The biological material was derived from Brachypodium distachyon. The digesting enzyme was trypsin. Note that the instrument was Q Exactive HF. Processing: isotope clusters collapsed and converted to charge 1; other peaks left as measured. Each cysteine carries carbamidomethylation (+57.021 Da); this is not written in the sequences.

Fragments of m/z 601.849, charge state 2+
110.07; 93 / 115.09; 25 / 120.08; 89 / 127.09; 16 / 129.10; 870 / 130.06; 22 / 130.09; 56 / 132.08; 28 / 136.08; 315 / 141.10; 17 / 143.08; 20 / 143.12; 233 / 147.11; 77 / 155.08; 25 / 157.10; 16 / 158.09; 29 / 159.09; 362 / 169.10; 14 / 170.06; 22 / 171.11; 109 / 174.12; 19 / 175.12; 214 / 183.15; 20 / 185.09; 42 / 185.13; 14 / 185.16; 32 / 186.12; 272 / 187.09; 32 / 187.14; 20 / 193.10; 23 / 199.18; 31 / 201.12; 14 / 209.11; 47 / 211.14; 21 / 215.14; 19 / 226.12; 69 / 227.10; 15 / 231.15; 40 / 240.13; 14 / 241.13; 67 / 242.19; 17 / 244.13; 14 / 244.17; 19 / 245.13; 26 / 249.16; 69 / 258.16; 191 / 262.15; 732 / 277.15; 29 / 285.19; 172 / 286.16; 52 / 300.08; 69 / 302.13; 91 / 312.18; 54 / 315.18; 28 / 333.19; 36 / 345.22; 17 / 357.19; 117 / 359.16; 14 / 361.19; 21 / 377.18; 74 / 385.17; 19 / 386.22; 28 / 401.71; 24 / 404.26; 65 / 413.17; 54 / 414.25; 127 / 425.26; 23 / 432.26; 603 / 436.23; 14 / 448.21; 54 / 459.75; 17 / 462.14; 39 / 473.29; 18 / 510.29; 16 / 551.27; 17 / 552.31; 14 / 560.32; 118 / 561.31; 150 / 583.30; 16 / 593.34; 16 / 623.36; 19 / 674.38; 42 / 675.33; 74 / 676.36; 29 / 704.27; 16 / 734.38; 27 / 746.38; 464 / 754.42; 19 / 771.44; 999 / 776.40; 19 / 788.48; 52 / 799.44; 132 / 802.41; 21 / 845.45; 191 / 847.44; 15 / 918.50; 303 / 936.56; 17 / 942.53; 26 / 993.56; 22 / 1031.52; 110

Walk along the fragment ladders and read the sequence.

Precursor: m/z 601.849; charge: 2+; neutral mass: 1201.683 Da.

y series (read from the C-terminus; start 19.018, water plus a proton):
y1 175.12: +156.10 = R
y2 262.15: +87.03 = S
y3 377.18: +115.03 = possibly D
y4 448.21: +71.03 = A
y6 674.38: +226.17 = possibly L/I + L/I
y7 771.44: +97.06 = P
y8 918.50: +147.06 = F
MH+ - last y ion: 284.19 = maybe K + R; order not shown

In the b series, reading runs from the N-terminus and begins at a proton (1.007):
b? 157.10: +156.09 = maybe R, or G + V; order not shown
b? 285.19: +128.09 = K
b? 432.26: +147.07 = F

The steps fix [gap 156.09]KFP[gap 226.17]A[gap 115.03]SR, where a mass stands for residues that they leave open.

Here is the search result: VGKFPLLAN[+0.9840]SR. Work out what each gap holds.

The gap of 156.09 is VG, calculated 156.090.
The gap of 226.17 is LL, calculated 226.168.
The gap of 115.03 is N[+0.9840], calculated 115.027.
The peptide's calculated mass is 1201.682 Da.

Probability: 99%
Peak assignments: imm. F (120.08); a2 (129.10); b2 (157.10); y1-17 (158.09); y1 (175.12); internal PL-28 (183.15); internal LA (185.13); internal GK (186.12); internal PL (211.14); y2-17 (245.13); y2 (262.15); b3 (285.19); internal GKF (333.19); y3-18 (359.16); y3 (377.18); y7^2+ (386.22); a4 (404.26); b4-18 (414.25); b4 (432.26); y4 (448.21); y8^2+ (459.75); internal PLLAN[+0.9840] (510.29); y10^2+ (552.31); y6 (674.38); y7 (771.44); y8 (918.50)